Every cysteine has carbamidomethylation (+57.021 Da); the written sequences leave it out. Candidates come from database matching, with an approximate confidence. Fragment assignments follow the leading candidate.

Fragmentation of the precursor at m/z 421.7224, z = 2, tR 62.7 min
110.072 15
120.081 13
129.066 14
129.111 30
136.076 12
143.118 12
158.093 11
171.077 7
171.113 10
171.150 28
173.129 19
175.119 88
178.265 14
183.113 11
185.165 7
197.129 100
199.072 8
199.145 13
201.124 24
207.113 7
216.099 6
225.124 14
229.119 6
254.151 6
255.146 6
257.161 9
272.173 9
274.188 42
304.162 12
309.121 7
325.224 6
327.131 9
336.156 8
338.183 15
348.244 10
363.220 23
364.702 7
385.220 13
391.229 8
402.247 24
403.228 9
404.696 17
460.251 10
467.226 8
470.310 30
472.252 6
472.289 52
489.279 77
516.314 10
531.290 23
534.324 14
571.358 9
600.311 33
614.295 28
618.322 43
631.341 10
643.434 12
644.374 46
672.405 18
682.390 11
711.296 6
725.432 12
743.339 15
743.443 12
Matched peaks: 175.119 [y1 +R] | 274.188 [y2 +V] | 402.247 [y3 +Q] | 489.279 [y4 +S] | 618.322 [y5 +E] | 225.124 [b2 +[Gln->pyro-Glu]-QI] | 158.093 [y1-NH3] | 257.161 [y2-NH3] | 385.220 [y3-NH3] | 472.252 [y4-NH3] | 600.311 [y5-H2O] | 207.113 [b2-H2O] | 336.156 [b3-H2O] | 197.129 [a2]
Best candidate: [Gln->pyro-Glu]-QIESQVR (confident)
Mods: cyclisation to pyroglutamate on the N-terminus; Precursor error: +1.0 ppm; Share of listed intensity explained: 40%; Cleavages seen: 5 of 6; Species: Rhizobium etli; Neutral mass: 841.430 Da; Order not fixed by the main ion series: Q1-I2

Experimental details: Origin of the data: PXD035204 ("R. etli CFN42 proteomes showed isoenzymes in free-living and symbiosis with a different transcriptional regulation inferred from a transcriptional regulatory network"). The specimen is from Rhizobium etli CFN 42. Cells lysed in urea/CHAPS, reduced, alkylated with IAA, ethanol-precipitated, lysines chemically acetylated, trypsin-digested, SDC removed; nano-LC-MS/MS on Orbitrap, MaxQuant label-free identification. Experimental condition: strain: CFN42; material: free-living cells; setting: free-living culture; time: 6 h growth; medium: minimal medium with ammonium chloride and succinate. Proteins were digested with trypsin. MS instrument: LTQ | fragmentation: HCD.